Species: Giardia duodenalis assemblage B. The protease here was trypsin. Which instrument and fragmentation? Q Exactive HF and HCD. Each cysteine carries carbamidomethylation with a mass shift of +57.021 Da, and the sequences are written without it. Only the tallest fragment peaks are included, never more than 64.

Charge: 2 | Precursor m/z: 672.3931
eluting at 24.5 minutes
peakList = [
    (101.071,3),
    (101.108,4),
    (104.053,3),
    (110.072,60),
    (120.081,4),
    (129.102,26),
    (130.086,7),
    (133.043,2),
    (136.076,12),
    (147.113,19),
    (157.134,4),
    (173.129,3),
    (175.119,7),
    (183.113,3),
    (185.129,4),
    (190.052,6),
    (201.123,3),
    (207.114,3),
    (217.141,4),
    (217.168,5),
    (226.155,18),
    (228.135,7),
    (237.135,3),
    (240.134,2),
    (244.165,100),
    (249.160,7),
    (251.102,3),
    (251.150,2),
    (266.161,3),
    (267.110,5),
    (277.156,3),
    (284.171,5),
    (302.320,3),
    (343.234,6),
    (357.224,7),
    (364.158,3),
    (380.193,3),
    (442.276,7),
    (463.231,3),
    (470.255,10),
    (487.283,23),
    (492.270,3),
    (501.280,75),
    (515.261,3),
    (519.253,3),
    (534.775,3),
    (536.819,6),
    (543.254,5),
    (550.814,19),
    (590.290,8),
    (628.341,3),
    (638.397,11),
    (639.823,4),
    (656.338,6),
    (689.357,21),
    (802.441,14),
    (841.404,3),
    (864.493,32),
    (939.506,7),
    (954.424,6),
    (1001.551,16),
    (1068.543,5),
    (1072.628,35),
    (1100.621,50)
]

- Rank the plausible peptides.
  SLRPALPEHVPK
Estimated probability: 0.99

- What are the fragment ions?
  244.17 is y2; 501.28 is b9++; 110.07 is Imm-H; 1100.62 is b10; 1072.63 is a10; 864.49 is b8; 129.10 is y1-H2O; 689.36 is y6-NH3; 550.81 is b10++; 147.11 is y1; 226.16 is y2-H2O; 1001.55 is b9; 802.44 is y7-NH3; 638.40 is b6; 130.09 is y1-NH3; 357.22 is b3; 343.23 is y3; 267.11 is internal-EH; 185.13 is internal-AL; 101.11 is Imm-K; 157.13 is internal-AL-CO; 201.12 is b2; 237.14 is internal-HV; 492.27 is b9-H2O++; 364.16 is internal-PEH; 173.13 is a2; 183.11 is b2-H2O; 463.23 is internal-PEHV
Probable co-eluting peptide: YLEHLVASQER, 2+, precursor 672.85. Ions: 175.12 is y1; 277.16 is b2; 519.25 is y4; 543.25 is b4; 590.29 is y5; 656.34 is b5; 939.51 is y8; 1068.54 is y9